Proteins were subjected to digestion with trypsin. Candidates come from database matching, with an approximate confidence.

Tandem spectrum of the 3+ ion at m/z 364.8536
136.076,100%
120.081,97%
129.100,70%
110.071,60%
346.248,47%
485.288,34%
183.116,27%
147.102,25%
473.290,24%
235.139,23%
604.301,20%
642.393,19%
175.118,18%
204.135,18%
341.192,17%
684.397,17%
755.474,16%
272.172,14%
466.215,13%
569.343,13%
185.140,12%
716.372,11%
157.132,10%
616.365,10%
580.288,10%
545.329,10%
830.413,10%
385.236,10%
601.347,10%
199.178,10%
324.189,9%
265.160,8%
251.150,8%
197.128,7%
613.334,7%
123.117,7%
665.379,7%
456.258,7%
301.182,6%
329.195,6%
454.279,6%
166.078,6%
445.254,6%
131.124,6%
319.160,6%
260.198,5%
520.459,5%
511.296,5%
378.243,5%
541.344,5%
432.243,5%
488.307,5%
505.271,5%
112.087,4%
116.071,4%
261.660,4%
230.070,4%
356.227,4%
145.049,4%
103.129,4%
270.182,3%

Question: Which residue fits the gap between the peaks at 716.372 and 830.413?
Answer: Spacing 114.041 -> asparagine (N), residue mass 114.043.

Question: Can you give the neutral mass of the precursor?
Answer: Evaluating 3 × (m/z − 1.00728) gives 1091.539 Da.

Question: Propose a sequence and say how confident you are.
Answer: {"YVNDFLHGK": "near certain, 99%"}

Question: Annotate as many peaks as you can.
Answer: 110.071: imm. H | 120.081: imm. F | 136.076: imm. Y | 204.135: y2 | 301.182: y5²⁺ | 341.192: y3 | 454.279: y4 | 601.347: y5 | 716.372: y6 | 830.413: y7

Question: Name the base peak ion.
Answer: m/z 136.076 is imm. Y: the immonium ion of tyrosine.

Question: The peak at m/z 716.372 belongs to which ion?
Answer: The peak at m/z 716.372 is the ion y6, which here means the last 6 residues (DFLHGK), charge 1+.